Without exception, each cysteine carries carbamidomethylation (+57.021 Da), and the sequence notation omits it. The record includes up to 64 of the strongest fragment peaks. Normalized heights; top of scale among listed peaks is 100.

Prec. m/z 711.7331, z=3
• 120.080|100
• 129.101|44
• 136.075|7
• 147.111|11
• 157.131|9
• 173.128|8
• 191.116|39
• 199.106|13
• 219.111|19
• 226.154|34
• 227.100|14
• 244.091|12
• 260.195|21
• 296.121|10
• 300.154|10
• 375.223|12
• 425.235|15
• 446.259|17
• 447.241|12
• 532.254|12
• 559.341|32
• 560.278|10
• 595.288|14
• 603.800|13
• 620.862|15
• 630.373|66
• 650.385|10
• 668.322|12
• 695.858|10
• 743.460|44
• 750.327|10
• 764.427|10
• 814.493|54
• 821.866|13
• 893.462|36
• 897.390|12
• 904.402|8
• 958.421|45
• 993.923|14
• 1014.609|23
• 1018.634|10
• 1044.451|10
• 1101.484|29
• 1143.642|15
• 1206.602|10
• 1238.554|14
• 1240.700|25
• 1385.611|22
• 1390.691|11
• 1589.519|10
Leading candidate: PKPLDVNEPESLAIAIADLK
Probability: 99%
Close rivals: -
Calculated monoisotopic mass: 2132.1729 Da
Precursor error: +2.1 ppm
Matched intensity: 61%
Backbone bonds with an ion: 15 of 19
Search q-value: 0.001
Neutral mass: 2132.177 Da
Fragment assignments:
y6 630.373
y8 814.493
y7 743.460
y1-H2O 129.101
b8 893.462
b2 226.154
y5 559.341
y12 1240.700
y10 1014.609
y2 260.195
y4 446.259
y12 2+ 620.862
int(PLDV) 425.235
y11 1143.642
int(EP) 227.100
b11-NH3 2+ 595.288
b11 2+ 603.800
int(EP-CO) 199.106
int(PLDVNE) 668.322
int(NE) 244.091
b8 2+ 447.241
y3 375.223
y1 147.111
b13 1390.691
b13 2+ 695.858
int(IAD) 300.154
b6 650.385
b10 2+ 560.278
b11 1206.602
b7 764.427

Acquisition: Digested with trypsin. These are HCD spectra acquired on Orbitrap Exploris 480.